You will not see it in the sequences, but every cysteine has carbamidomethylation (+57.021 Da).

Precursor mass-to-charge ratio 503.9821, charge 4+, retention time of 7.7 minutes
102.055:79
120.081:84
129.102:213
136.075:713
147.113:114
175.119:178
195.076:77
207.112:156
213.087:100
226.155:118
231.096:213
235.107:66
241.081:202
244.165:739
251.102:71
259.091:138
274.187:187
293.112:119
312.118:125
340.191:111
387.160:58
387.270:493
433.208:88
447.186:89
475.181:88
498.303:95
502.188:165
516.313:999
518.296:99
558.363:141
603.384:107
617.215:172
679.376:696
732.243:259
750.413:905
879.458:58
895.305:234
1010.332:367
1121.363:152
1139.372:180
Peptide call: LKEFLEDYDDDRDDPK, 60%
Precursor neutral mass: 2011.899 Da
Matched peaks: y1 +K 147.11; y2 +P 244.17; b4 518.30; y1-H2O 129.10; y2-H2O 226.16; Imm-E 102.06; Imm-F 120.08; Imm-Y 136.08

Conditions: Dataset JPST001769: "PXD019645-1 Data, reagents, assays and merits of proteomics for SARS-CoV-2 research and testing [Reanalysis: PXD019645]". Enzyme used for proteolysis: trypsin. Instrument: Orbitrap Fusion Lumos.